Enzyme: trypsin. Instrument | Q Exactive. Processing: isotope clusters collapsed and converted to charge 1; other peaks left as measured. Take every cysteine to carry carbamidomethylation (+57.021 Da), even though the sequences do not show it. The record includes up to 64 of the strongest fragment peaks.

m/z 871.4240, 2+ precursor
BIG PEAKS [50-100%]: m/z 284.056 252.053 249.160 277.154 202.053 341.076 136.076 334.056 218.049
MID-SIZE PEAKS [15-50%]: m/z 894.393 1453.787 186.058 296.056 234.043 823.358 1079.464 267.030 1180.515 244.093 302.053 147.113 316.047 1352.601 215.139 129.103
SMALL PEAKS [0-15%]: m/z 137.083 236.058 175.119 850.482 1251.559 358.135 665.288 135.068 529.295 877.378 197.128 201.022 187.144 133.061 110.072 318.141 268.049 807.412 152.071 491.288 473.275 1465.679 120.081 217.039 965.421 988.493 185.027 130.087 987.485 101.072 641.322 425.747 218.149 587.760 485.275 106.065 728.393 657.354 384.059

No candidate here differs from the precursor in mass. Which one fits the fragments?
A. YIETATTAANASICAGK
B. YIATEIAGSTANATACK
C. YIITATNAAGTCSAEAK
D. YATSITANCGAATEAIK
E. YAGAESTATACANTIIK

Pick C, YIITATNAAGTCSAEAK. The number of matched b and y ions is 3 for A, 3 for B, 13 for C, 1 for D and 1 for E.

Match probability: 99%
Labelled peaks:
a2+: 249.160
b2+: 277.154
Y immonium: 136.076
y9+: 894.393
y8+: 823.358
y11+: 1079.464
y12+: 1180.515
y1+: 147.113
y14+: 1352.601
y1-H2O+: 129.103
y13+: 1251.559
y6+: 665.288
y9-NH3+: 877.378
b4+: 491.288
b4-H2O+: 473.275
y15+: 1465.679
y10+: 965.421
y1-NH3+: 130.087
y2+: 218.149